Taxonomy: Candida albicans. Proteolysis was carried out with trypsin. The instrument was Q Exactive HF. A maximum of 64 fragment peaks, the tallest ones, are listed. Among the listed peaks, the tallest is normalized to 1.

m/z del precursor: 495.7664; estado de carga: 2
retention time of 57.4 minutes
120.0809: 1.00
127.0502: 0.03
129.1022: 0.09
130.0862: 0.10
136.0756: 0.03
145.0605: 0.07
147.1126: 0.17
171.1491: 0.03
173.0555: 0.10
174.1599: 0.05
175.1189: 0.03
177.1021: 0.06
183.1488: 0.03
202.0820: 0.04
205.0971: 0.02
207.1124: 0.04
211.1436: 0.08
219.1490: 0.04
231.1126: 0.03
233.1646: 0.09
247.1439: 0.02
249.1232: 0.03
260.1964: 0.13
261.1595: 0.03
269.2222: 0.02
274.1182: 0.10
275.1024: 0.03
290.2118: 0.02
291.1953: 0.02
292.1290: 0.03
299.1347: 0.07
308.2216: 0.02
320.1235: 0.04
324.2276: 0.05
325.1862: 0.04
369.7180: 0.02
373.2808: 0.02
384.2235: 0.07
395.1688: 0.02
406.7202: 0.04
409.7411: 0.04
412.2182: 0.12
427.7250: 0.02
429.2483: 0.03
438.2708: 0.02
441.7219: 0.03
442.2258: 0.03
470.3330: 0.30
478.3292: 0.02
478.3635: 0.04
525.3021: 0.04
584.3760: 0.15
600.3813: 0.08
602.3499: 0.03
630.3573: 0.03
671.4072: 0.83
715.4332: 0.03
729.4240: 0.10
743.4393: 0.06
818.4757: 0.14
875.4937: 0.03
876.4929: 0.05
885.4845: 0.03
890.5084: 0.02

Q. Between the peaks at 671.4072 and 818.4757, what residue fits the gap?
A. Between the peaks lies a gap of 147.0685, matching phenylalanine (F), for which the residue mass is 147.0684.

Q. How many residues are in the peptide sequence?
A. 9 residues in total.

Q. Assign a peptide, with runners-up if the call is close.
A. DGFSNPLIK (confident, 99%)

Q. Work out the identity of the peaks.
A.
120.0809 F immonium
129.1022 y1-H2O
130.0862 y1-NH3
145.0605 a2
147.1126 y1
173.0555 b2
177.1021 internal GF-CO
183.1488 internal PL-CO
202.0820 internal SN
205.0971 internal GF
211.1436 internal PL
260.1964 y2
292.1290 a3
299.1347 internal SNP
320.1235 b3
324.2276 internal PLI
325.1862 internal NPL
373.2808 y3
409.7411 y7(2+)
412.2182 internal SNPL
429.2483 y8-H2O(2+)
438.2708 internal NPLI
470.3330 y4
584.3760 y5
671.4072 y6
818.4757 y7
875.4937 y8